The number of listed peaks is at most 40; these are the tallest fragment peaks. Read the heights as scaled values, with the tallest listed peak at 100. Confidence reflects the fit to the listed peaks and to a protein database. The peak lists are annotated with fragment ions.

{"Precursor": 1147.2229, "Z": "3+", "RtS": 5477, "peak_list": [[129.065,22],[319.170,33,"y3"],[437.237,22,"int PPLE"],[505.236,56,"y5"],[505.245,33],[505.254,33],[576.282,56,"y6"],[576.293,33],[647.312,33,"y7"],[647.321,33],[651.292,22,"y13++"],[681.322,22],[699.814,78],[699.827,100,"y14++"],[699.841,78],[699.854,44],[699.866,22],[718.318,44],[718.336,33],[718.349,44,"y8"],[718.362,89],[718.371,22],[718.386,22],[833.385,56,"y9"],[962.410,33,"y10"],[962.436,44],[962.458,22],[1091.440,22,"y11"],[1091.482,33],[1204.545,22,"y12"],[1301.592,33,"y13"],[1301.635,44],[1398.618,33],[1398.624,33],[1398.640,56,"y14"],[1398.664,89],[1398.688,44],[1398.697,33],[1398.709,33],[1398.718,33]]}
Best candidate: LGLSIDEEVEEGLGAADDDLPPLEEDAAAGEGSR (high)
Mods: none | Calculated mass: 3438.5798 Da | Mass error: +19.5 ppm | Matched intensity: 36% | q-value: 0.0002 | Source protein: Histidine kinase/HSP90-like ATPase domain-containing protein (CHLRE_09g386750v5, A8J1U1) | Protein positions: 667-700 | Precursor neutral mass: 3438.647 Da

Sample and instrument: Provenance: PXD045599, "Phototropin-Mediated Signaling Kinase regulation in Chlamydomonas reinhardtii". Sample origin: Chlamydomonas reinhardtii. Phosphoproteomics of Chlamydomonas reinhardtii wild type and phototropin mutant cells to find kinases in the phototropin signaling pathway. Cells were dark acclimated and then exposed to blue light. Protease for the digest: trypsin. Run on TripleTOF 5600.